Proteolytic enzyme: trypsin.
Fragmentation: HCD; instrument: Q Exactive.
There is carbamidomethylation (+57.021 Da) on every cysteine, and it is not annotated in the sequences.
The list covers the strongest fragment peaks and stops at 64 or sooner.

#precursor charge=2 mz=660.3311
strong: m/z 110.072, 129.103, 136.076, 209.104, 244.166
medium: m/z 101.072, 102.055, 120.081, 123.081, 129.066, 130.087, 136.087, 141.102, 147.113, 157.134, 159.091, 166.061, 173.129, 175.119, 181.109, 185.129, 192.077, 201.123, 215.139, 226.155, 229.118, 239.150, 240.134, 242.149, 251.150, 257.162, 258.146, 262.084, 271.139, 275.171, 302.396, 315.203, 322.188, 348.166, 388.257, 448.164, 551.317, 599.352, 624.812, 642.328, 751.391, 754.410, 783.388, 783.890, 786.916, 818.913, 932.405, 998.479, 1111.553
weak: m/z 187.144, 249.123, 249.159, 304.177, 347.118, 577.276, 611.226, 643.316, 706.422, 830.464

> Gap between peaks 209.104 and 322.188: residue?
Observed difference: 113.084. Matching residue: leucine or isoleucine (L/I). Residue mass: 113.084.

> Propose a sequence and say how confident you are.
{"AHLTCWYIQK": 0.99}

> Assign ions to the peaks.
101.072 is imm. Q, 110.072 is imm. H, 129.103 is y1-18, 130.087 is y1-17, 136.076 is imm. Y, 147.113 is y1, 159.091 is imm. W, 181.109 is a2, 187.144 is int(LT-28), 209.104 is b2, 215.139 is int(LT), 242.149 is int(IQ), 251.150 is int(HL), 257.162 is y2-18, 258.146 is y2-17, 262.084 is int(TC), 275.171 is y2, 304.177 is b3-18, 322.188 is b3, 347.118 is int(CW), 388.257 is y3, 448.164 is int(TCW), 551.317 is y4, 611.226 is int(TCWY), 624.812 is y9^2+, 932.405 is b7, 998.479 is y7, 1111.553 is y8